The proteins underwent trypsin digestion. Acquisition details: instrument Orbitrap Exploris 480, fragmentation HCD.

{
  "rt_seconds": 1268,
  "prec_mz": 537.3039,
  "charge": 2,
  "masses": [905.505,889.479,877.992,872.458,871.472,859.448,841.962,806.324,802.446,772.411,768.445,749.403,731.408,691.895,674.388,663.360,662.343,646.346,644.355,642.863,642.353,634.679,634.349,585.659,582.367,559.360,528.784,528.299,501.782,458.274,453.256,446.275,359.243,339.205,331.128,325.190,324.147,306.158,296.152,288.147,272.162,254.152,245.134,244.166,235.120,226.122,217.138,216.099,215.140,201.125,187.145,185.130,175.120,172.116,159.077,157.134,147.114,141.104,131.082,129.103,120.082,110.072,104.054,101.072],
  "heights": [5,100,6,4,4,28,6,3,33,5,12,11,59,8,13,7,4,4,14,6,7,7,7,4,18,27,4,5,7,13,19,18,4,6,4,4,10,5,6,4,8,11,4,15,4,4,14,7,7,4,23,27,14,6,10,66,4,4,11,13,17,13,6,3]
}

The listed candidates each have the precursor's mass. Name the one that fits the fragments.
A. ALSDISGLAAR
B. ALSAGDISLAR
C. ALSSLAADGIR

B, ALSAGDISLAR.

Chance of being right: 99%
What each peak is: 131.08 -> internal SA-CO; 157.13 -> a2; 159.08 -> internal SA; 175.12 -> y1; 185.13 -> b2; 201.13 -> internal LS; 216.10 -> internal SAG; 244.17 -> a3; 254.15 -> b3-H2O; 272.16 -> b3; 325.19 -> b4-H2O; 331.13 -> internal SAGD; 359.24 -> y3; 446.28 -> y4; 501.78 -> y10 2+; 528.30 -> precursor-H2O 2+; 559.36 -> y5; 674.39 -> y6; 731.41 -> y7; 802.45 -> y8; 871.47 -> y9-H2O; 872.46 -> y9-NH3; 889.48 -> y9
Further peaks fit a co-eluting peptide: TLSQWPSVR [z=2] - 215.14 -> b2; 458.27 -> y4; 644.36 -> y5; 772.41 -> y6; 859.45 -> y7